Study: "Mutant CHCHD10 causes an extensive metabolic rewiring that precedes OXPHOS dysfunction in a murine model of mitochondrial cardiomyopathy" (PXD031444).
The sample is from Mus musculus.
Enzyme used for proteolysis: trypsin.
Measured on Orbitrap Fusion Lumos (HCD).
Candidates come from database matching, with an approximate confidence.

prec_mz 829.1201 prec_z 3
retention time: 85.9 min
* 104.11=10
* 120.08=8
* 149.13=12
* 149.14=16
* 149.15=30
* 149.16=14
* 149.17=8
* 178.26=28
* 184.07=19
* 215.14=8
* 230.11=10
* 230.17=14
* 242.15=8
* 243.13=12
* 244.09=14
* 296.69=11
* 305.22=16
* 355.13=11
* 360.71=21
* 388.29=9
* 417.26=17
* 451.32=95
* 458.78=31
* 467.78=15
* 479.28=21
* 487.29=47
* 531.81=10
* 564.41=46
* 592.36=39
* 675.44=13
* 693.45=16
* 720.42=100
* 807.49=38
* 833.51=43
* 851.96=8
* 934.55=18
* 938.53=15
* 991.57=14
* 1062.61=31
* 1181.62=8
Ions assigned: y1 451.32, y2 564.41, y3 693.45, y4 807.49, y5 938.53, y7 1181.62, b2 479.28, b3 592.36, b4 720.42, b5 833.51, b6 934.55, b7 991.57, b8 1062.61, y3-H2O 675.44, IT internal 215.14, TGA internal 230.11, IQ internal 242.15, LE internal 243.13, DQ internal 244.09, tag ion 305.22
Top hit: (+304.21)-SSIQITGALEDQMNQ(+0.98)LK(+304.21)
Reliability: strong
Other candidates: (+304.21)-SSIQITGALEDQMN(+0.98)QLK(+304.21) [very weak]
Positional isomers that this scan does not fully resolve.
Modifications: a TMTpro tag on the N-terminus, deamidation on Q15 and a TMTpro tag on K17; Chemical formula: C94[13C]14H183N23[15N]4O36S; Bonds covered: 13 of 16